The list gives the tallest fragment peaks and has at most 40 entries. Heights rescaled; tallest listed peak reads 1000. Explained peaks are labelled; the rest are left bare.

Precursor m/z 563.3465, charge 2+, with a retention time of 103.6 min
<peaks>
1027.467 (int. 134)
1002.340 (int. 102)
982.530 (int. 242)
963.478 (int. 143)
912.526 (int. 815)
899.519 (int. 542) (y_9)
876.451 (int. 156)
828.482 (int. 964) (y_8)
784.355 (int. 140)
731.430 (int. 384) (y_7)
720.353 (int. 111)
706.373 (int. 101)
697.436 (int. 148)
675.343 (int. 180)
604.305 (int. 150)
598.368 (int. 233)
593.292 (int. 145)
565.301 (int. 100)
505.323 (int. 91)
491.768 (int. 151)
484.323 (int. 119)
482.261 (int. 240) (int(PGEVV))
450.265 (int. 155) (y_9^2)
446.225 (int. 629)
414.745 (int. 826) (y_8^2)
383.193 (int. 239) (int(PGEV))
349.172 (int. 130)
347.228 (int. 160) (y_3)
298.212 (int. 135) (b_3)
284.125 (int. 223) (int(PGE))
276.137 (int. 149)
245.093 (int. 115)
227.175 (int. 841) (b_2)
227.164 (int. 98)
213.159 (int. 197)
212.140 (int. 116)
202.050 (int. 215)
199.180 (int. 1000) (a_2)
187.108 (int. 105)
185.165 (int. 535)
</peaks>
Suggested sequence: LLAPGEVVTVK (confidence 90%)
Calculated monoisotopic mass: 1124.6805 Da; Error: -1.8 ppm; Matched intensity: 51%; Taxon: Chlorobaculum tepidum; Precursor neutral mass: 1124.678 Da
Likely also present: VLGSAVNPVLR (2+), giving 213.159 [b_2], 484.323 [y_4], 598.368 [y_5], 697.436 [y_6], 912.526 [y_9]

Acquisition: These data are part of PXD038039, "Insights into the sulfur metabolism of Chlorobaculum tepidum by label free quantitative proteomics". The sample is from Chlorobaculum tepidum TLS. Proteins were cut into peptides with trypsin. Fragmentation was carried out by HCD.